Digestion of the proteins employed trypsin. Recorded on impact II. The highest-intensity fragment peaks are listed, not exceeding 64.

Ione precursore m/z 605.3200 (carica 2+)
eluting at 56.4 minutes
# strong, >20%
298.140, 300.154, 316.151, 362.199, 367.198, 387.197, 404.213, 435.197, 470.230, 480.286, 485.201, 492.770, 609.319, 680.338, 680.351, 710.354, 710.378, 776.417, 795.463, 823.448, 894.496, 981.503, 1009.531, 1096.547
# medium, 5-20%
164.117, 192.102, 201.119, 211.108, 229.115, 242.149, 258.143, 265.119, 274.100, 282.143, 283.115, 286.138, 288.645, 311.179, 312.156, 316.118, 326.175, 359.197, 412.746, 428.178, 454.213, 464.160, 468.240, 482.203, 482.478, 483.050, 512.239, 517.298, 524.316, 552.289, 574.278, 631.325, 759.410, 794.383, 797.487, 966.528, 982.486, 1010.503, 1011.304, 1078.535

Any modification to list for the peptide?
No, there is none to report.

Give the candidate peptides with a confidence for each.
LSDALTELGYK, probability 0.99

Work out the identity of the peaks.
201.119 [b2+] | 298.140 [b3-H2O+] | 300.154 [internal DAL] | 316.151 [b3+] | 367.198 [y3+] | 480.286 [y4+] | 609.319 [y5+] | 710.378 [y6+] | 823.448 [y7+] | 894.496 [y8+] | 1009.531 [y9+] | 1078.535 [y10-H2O+] | 1096.547 [y10+]

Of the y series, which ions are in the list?
y3, y4, y5, y6, y7, y8, y9 and y10.

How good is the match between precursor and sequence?
The calculated m/z equals 605.3217; accordingly, the error equals -2.8 ppm.